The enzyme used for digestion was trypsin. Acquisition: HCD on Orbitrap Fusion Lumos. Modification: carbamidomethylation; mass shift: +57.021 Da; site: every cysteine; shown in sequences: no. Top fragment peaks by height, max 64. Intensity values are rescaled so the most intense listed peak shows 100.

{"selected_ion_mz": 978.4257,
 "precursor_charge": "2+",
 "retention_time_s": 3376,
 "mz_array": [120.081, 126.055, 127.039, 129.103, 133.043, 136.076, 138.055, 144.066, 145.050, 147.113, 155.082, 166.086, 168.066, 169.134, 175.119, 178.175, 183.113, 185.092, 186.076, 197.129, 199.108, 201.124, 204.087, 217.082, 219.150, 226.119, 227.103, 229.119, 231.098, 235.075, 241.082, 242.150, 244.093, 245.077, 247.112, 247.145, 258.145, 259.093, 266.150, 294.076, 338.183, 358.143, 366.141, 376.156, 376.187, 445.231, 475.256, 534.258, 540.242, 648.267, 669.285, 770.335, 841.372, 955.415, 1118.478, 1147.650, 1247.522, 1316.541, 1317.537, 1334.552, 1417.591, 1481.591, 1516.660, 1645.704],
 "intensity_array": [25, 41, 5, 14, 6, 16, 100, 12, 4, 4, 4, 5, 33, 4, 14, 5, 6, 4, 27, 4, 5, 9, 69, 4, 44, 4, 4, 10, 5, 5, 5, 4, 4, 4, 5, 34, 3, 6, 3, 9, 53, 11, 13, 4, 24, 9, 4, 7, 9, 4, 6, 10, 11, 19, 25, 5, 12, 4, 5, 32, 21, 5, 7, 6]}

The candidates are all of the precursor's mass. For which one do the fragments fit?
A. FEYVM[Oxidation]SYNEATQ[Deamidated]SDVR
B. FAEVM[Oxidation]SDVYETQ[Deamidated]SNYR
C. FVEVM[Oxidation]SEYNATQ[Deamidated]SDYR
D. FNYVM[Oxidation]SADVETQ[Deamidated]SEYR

Which one? C, FVEVM[Oxidation]SEYNATQ[Deamidated]SDYR. For the b and y ions, the match counts are 3 for A, 3 for B, 14 for C and 2 for D.

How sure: 99%
Ion assignments:
mz,ion
120.08,immonium F
136.08,immonium Y
175.12,y1
201.12,internal VE-CO
217.08,internal SE
219.15,a2
229.12,internal VE
231.10,internal TQ[Deamidated]
235.08,internal M[Oxidation]S
247.11,internal VM[Oxidation]
247.15,b2
338.18,y2
358.14,internal EVM[Oxidation]-H2O
376.16,internal EVM[Oxidation]
376.19,b3
475.26,b4
540.24,y4
669.29,y5
770.34,y6
841.37,y7
955.42,y8
1118.48,y9
1247.52,y10
1316.54,y11-H2O
1317.54,y11-NH3
1334.55,y11
1417.59,y12-CH4SO
1481.59,y12
1516.66,y13-CH4SO
1645.70,y14-CH4SO